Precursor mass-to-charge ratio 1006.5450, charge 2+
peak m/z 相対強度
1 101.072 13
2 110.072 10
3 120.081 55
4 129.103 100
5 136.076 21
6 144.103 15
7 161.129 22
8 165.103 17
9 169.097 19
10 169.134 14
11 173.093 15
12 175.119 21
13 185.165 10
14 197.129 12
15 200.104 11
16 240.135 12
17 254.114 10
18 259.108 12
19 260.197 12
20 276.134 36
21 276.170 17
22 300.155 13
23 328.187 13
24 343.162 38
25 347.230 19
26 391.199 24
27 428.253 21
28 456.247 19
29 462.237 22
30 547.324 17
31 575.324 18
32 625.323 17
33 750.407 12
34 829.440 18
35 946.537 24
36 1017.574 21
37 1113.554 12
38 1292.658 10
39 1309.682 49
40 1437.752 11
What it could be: no reliable match
Precursor neutral mass: 2011.075 Da

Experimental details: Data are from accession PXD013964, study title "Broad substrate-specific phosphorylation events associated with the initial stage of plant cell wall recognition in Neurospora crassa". Source organism: Neurospora crassa. Sample details: strain: FGSC 2489; genotype: wild type; medium: Vogel's salts, pre-grown on 2% sucrose; treatment: D-galacturonic acid + L-rhamnose; dose: 1 mM each; time: 2 minute. The protein sample was treated with trypsin for digestion. Instrument for these spectra: Q Exactive.